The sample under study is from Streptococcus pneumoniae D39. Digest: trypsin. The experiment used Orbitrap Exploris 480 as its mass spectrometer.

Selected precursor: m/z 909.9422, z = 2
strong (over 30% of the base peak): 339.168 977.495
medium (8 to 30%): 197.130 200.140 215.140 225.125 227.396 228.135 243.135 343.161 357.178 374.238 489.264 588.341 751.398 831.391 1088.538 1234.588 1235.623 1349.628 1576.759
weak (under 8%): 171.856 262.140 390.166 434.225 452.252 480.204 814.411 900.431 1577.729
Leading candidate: EINLDEQPEYVDQVK
Confidence: 0.99
Runners-up: none found
Mods: none
Molecular formula: C79H123N19O30
Theoretical neutral mass: 1817.8683 Da
Explained intensity: 81%
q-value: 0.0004
Protein match: Glutaredoxin-like protein NrdH (nrdH, A0A0H2ZQM2)
Location: 29-43
Species: Streptococcus pneumoniae
Order not fixed by the main ion series: E1-I2, E6-Q7, P8-E9, Q13-K15
Annotation:
200.140	int(IN-CO)
215.140	a2
225.125	b2-H2O
228.135	int(IN)
243.135	b2
339.168	b3-H2O
343.161	int(NLD)
357.178	b3
374.238	y3
390.166	int(PEY)
452.252	b4-H2O
489.264	y4
588.341	y5
751.398	y6
977.495	y8
1088.538	y9-NH3
1234.588	y10
1349.628	y11
1576.759	y13